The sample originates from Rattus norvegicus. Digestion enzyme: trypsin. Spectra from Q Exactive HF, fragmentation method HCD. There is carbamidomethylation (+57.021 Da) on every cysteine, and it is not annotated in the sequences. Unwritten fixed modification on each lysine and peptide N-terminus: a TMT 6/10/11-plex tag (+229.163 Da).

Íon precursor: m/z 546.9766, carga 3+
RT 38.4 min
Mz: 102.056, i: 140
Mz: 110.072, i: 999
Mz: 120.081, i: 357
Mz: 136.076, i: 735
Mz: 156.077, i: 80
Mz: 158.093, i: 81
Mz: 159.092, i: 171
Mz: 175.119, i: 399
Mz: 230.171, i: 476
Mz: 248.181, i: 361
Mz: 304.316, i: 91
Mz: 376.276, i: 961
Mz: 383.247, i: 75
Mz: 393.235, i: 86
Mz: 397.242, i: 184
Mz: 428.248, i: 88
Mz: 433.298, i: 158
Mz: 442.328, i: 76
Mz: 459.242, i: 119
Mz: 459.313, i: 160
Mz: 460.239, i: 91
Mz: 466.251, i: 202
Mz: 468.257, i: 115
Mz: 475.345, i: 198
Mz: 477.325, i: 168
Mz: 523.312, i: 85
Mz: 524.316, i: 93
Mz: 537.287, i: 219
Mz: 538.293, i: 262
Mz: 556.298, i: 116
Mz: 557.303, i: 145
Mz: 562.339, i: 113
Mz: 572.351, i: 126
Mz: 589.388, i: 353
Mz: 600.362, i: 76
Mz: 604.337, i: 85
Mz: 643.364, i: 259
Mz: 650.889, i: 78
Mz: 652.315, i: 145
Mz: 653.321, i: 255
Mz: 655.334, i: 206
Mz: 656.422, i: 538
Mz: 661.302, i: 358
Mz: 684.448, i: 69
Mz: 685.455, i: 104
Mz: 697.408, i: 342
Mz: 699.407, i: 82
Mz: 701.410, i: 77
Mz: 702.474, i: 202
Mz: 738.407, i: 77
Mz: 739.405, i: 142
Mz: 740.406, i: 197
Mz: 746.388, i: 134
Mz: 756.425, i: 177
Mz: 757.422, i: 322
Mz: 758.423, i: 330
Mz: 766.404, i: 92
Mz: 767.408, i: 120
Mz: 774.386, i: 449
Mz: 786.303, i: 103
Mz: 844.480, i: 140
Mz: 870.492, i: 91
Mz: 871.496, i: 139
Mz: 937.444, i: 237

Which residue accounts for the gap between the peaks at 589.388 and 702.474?
gap=113.086; residue=leucine or isoleucine (L/I); residue mass=113.084

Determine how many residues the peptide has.
10 residues in total.

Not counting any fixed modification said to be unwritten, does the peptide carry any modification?
No reportable modification.

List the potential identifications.
DDSNLYINVK
Confidence: confident

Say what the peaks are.
mz,ion
376.276,y1
136.076,immonium Y
230.171,intact tag
774.386,b5
661.302,b4
589.388,y3
937.444,b6
702.474,y4
475.345,y2
746.388,a5
572.351,y3-NH3
685.455,y4-NH3

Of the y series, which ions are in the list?
y1, y2, y3 and y4.